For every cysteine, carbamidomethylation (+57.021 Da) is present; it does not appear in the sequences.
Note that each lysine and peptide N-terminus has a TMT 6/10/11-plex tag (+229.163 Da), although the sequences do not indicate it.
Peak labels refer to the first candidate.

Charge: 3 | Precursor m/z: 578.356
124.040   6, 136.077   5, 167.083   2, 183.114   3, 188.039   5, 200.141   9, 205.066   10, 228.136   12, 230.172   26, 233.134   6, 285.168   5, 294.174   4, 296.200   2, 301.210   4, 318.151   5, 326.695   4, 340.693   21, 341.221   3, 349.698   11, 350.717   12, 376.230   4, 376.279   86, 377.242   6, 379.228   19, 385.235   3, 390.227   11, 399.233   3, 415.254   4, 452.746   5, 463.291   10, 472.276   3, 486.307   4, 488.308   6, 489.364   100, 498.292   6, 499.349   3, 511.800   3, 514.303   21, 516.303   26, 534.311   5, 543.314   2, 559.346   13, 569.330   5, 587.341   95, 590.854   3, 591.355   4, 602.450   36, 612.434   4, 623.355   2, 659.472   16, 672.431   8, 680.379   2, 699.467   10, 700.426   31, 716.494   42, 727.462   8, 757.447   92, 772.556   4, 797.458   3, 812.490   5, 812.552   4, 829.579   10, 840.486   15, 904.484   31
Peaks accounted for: y1 at 376.279 | y2 at 489.364 | y3 at 602.450 | y4 at 716.494 | y5 at 829.579 | b1 at 301.210 | b3 at 415.254 | b4 at 516.303 | b5 at 587.341 | b6 at 700.426 | b7 at 757.447 | b8 at 904.484 | y4-NH3 at 699.467 | y5-NH3 at 812.552 | b4-H2O at 498.292 | b5-H2O at 569.330 | b8-CH4SO at 840.486 | a4 at 488.308 | a5 at 559.346 | a6 at 672.431 | IN-CO internal at 200.141 | GM(ox) internal at 205.066 | IN internal at 228.136 | LGM(ox) internal at 318.151 | INL internal at 341.221 | tag ion at 230.172
Rank 1: AGGTALGM(ox)INLLK
Probability: 0.99
Modified residues: oxidation on M8 | Molecular formula: C71[13C]8H139N17[15N]2O21S | Theoretical neutral mass: 1732.0323 Da | Share of listed intensity explained: 74% | Backbone bonds with an ion: 11 of 12 | From protein: Purine operon repressor, PurR (Dhaf_0089, B8FY53) | Residues: 209-221 | Protein's organism: Desulfitobacterium hafniense

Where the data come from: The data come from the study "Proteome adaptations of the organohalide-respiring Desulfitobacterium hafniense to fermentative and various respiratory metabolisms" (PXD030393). Organism(s): Desulfitobacterium hafniense DCB-2. Recorded for this sample: strain: DCB-2; material: cells; extract: OFF-Gel peptide fraction; fraction: 12. Enzyme: trypsin. MS instrument: Orbitrap Fusion Lumos | fragmentation: HCD.